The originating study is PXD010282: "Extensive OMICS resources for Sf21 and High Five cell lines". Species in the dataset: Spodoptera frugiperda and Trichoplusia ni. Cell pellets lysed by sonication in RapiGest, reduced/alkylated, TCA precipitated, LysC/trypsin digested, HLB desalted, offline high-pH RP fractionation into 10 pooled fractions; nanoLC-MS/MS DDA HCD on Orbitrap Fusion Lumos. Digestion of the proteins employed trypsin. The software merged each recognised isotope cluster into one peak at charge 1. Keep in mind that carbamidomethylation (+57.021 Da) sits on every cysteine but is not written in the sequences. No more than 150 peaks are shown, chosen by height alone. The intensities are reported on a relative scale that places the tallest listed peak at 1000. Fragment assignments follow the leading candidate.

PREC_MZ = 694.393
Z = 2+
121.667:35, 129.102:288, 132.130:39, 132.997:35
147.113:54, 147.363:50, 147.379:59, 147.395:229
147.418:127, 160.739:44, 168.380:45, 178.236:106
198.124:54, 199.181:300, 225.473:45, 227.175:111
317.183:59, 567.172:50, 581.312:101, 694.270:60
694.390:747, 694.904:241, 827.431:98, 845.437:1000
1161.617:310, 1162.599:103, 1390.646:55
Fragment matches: y1 147.113, y8 845.437, y11 1161.617, y11^2+ 581.312, b2 227.175, y1-H2O 129.102, y3-H2O 317.183, y8-H2O 827.431, a2 199.181, p^2+ 694.390
Top candidate: LITSKPQDVATSK
Confidence: 90%
Mods: none | Share of listed intensity explained: 69% | Bonds covered: 3 of 12 | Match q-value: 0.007 | From protein: E3 SUMO-protein ligase RanBP2-like (LOC113492734, A0A7E5VD10) | Stretches of unproven order: T3-K5, P6-S12